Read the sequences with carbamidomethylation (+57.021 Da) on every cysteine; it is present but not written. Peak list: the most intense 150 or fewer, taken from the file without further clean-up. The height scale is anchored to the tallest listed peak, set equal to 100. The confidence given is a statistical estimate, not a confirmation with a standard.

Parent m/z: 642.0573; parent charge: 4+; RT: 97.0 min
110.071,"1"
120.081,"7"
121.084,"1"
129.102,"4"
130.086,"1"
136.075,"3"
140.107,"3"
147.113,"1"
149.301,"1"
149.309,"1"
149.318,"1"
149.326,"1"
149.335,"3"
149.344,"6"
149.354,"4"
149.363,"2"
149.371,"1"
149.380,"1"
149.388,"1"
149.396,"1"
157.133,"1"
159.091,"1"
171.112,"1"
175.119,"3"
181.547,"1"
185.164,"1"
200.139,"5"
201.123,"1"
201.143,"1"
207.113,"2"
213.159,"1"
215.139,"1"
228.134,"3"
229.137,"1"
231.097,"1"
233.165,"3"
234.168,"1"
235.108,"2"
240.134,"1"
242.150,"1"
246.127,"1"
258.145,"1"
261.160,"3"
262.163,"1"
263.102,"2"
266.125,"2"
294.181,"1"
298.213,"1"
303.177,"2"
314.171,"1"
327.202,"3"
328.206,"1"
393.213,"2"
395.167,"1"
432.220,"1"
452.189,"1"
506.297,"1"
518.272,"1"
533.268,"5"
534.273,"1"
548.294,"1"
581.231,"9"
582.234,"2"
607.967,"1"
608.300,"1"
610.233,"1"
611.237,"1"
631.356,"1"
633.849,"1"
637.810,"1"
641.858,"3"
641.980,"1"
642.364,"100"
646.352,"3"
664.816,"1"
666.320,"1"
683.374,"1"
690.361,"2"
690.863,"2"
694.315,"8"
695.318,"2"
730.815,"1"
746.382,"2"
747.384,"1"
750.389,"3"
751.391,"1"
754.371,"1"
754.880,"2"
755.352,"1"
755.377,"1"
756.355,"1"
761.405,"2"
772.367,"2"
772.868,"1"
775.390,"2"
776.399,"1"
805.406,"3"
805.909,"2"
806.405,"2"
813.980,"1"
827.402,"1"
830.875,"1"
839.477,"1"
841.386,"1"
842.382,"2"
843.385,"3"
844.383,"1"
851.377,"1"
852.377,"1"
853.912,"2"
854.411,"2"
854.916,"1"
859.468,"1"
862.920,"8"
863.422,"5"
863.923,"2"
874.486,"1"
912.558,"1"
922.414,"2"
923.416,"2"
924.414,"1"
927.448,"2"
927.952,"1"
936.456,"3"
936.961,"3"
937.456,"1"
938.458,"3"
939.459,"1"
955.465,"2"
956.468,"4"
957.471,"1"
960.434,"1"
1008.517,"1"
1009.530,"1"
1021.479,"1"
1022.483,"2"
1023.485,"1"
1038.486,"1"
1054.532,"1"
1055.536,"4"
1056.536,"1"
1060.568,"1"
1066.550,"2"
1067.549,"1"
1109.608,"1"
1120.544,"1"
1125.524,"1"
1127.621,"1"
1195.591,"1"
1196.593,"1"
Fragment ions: [(175.119, "y1"), (303.177, "y2"), (432.220, "y3"), (533.268, "y4"), (646.352, "y5"), (775.390, "y6"), (938.458, "y7"), (1066.550, "y8"), (1195.591, "y9"), (690.361, "y10++"), (754.880, "y11++"), (805.406, "y12++"), (862.920, "y13++"), (936.456, "y14++"), (266.125, "b2"), (395.167, "b3"), (452.189, "b4"), (581.231, "b5"), (694.315, "b6"), (841.386, "b7"), (960.434, "b15++"), (853.912, "y13-H2O++"), (927.448, "y14-H2O++"), (666.320, "a6"), (215.139, "int IT"), (231.097, "int TE"), (233.165, "int IF-CO"), (235.108, "int FD-CO"), (240.134, "int EK-H2O"), (258.145, "int EK"), (261.160, "int IF"), (263.102, "int FD"), (314.171, "int EK(prop)"), (110.071, "immonium H"), (120.081, "immonium F"), (136.075, "immonium Y"), (121.084, "immonium F 13C"), (234.168, "int IF-CO 13C"), (262.163, "int IF 13C"), (534.273, "y4 13C"), (582.234, "b5 13C"), (690.863, "y10++ 13C"), (695.318, "b6 13C"), (755.377, "y11++ 13C"), (776.399, "y6 13C"), (805.909, "y12++ 13C"), (806.405, "y12++ 13C2"), (854.411, "y13-H2O++ 13C"), (854.916, "y13-H2O++ 13C2"), (863.422, "y13++ 13C"), (863.923, "y13++ 13C2"), (927.952, "y14-H2O++ 13C"), (936.961, "y14++ 13C"), (937.456, "y14++ 13C2"), (939.459, "y7 13C"), (1067.549, "y8 13C"), (1196.593, "y9 13C")]
Candidates, best first: {"HQEGEIFDTEK(prop)EKYEITEQR": "90%"}
Chemical formula: C111H169N29O41
Monoisotopic mass: 2564.2031 Da
Backbone bonds with an ion: 18 of 19
Protein match: Large ribosomal subunit protein eL6 (RPL6, Q02878)
Location: 227-246
Protein's organism: Homo sapiens
Measured neutral mass: 2564.200 Da
Order taken from the database: H1-Q2

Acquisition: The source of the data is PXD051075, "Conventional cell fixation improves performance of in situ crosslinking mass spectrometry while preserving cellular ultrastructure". The study's record names Escherichia coli and Homo sapiens. The study tests whether pre-fixing cells with 4% formaldehyde, optionally followed by Triton X-100 permeabilization, preserves cell structure and improves in situ protein labeling and crosslinking for crosslinking mass spectrometry. These runs are monovalent NHS-ester labeling experiments in A549 lung carcinoma cells, comparing live cells with formaldehyde-fixed and fixed plus permeabilized cells, to measure the percent of the proteome labeled. Digestion of the proteins employed trypsin. Instrument: Orbitrap Eclipse; fragmentation: HCD.